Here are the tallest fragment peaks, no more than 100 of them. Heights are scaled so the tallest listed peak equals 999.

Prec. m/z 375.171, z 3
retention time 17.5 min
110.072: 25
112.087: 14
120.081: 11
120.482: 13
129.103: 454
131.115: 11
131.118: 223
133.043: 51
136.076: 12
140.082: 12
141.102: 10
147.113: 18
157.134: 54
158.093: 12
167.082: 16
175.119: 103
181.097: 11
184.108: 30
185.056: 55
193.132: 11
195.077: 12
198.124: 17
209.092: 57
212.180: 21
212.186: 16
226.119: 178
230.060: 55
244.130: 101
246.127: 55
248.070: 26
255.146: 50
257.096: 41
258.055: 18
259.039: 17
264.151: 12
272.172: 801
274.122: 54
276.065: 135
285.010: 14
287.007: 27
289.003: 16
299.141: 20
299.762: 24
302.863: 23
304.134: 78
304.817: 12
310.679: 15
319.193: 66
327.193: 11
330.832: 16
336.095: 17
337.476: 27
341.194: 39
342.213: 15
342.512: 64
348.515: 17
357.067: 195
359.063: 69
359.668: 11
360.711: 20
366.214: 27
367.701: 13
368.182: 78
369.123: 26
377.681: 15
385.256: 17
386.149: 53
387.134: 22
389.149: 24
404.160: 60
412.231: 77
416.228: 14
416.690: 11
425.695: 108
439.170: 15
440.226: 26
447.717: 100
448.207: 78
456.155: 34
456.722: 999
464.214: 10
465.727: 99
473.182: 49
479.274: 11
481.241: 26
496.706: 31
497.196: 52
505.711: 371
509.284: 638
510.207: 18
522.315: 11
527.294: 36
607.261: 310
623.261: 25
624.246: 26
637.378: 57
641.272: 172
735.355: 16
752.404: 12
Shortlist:
#1 LC[+57.0215]DKPAS[+79.9663]PR - firm
Modifications: carbamidomethylation on C2 and phosphorylation on S7
Intensity explained: 63%
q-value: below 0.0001
Taxon: Homo sapiens
Residues whose order the peaks leave open: none
Fragment matches: y8-H3PO4(2+) (456.72); y2 (272.17); y5-H3PO4 (509.28); y8(2+) (505.71); y5 (607.26); internal C[+57.0215]D (276.07); y7(2+) (425.70); y1 (175.12); internal DK (244.13); y6(2+) (368.18); y5(2+) (304.13); y4-H3PO4 (412.23); y6-H3PO4(2+) (319.19); precursor-H3PO4(3+) (342.51); internal C[+57.0215]DK (404.16); y6-H3PO4 (637.38); a2 (246.13); b2 (274.12); y8-NH3(2+) (497.20); Imm-C(cam) (133.04); y2-NH3 (255.15); y3-H3PO4 (341.19); y8-H2O(2+) (496.71); y8(3+) (337.48); internal C[+57.0215]D-CO (248.07); b3 (389.15); b5-NH3(2+) (299.14); y4 (510.21); internal PAS[+79.9663] (336.10); y6 (735.36); b7-H3PO4(2+) (377.68); y3 (439.17); Imm-R-NH3 (112.09); y1-NH3 (158.09); y7-H3PO4 (752.40); y6-NH3(2+) (359.67); y7-H2O(2+) (416.69)

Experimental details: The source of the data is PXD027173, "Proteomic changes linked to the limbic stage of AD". Origin (species): Homo sapiens. Sample details: material: brain tissue, entorhinal cortex; clinical group: Alzheimer's disease (Braak stage III-IV); extract: Fe(III)-IMAC phosphopeptide enrichment. Protein digestion was performed with trypsin. Acquisition details: instrument Q Exactive HF, fragmentation HCD.